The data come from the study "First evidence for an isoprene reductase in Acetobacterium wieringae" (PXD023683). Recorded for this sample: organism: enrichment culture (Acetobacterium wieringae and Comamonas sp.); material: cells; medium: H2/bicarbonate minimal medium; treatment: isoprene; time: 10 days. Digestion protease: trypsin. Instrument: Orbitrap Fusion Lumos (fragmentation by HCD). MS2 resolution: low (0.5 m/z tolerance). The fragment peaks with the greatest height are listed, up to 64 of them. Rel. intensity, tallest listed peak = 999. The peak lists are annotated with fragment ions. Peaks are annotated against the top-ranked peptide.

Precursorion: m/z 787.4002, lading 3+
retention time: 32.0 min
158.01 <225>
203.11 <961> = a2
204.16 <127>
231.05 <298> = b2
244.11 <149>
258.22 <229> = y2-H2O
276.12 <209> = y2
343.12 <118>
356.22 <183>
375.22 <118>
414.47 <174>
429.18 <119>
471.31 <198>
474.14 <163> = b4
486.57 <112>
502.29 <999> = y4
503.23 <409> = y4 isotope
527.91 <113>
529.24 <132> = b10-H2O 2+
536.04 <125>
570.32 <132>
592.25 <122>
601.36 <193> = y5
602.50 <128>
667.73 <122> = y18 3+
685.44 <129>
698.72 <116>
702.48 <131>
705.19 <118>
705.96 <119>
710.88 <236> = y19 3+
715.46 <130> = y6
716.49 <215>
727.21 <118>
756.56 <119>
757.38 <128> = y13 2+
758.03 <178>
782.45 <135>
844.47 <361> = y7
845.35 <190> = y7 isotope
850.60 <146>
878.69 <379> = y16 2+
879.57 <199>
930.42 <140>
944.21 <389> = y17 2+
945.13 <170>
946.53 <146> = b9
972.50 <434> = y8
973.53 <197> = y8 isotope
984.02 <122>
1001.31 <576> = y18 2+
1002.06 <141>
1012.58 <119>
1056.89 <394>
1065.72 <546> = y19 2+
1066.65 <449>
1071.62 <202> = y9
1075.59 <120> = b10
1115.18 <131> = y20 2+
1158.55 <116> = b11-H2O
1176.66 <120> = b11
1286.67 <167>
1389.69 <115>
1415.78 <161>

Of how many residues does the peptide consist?
Peptide length = 21 residues.

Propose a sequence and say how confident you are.
- MVENMGGKVETIVKENVPEEK (99%)

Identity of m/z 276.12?
The ion at m/z 276.12 is y2, corresponding to the last 2 residues (EK), charge 1+.

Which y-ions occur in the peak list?
y2, y4, y5, y6, y7, y8, y9, y13, y16, y17, y18, y19 and y20.